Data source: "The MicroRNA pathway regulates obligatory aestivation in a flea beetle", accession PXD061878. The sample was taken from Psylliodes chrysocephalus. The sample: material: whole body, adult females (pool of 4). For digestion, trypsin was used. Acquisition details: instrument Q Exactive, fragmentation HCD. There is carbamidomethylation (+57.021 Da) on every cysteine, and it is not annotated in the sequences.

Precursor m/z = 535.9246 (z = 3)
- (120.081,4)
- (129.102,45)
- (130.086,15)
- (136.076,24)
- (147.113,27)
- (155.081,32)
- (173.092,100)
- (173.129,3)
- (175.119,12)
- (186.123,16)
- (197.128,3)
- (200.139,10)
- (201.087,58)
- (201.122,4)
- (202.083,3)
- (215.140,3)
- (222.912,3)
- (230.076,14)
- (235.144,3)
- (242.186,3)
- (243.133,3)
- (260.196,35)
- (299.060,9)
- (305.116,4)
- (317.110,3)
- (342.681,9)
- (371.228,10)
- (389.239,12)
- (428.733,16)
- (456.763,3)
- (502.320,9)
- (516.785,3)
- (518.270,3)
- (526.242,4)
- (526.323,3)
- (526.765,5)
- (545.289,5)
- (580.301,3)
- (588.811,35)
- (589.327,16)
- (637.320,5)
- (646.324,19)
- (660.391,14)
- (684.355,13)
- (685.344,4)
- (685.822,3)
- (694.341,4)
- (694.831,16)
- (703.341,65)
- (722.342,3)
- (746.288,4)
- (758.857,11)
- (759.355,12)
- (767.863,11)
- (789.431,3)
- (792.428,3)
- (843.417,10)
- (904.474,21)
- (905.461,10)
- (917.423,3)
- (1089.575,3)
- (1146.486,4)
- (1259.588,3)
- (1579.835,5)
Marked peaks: {"129.102": "y1-H2O", "130.086": "y1-NH3", "147.113": "y1", "173.092": "a2", "173.129": "internal-SI-CO", "186.123": "internal-GK", "201.087": "b2", "201.122": "internal-SI", "202.083": "internal-ND-CO", "215.140": "internal-IE-CO", "230.076": "internal-ND", "242.186": "y2-H2O", "243.133": "internal-IE", "260.196": "y2", "317.110": "internal-NDS", "371.228": "y3-H2O", "389.239": "y3", "502.320": "y4", "516.785": "y9++", "545.289": "y10++", "580.301": "y11-NH3++", "588.811": "y11++", "637.320": "y12-H2O++", "646.324": "y12++", "660.391": "y6", "694.341": "y13-H2O++", "694.831": "y13-NH3++", "703.341": "y13++", "758.857": "y14-H2O++", "759.355": "y14-NH3++", "767.863": "y14++", "789.431": "y7", "904.474": "y8", "1089.575": "y10"}
Proposed sequence: AENDSGKDEASIEIK 99%
Modifications: none; Matched intensity: 72%; Bond coverage: 13 of 14; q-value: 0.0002; Taxon: Psylliodes chrysocephalus; Measured neutral mass: 1604.752 Da; Order not fixed by the main ion series: A10-S11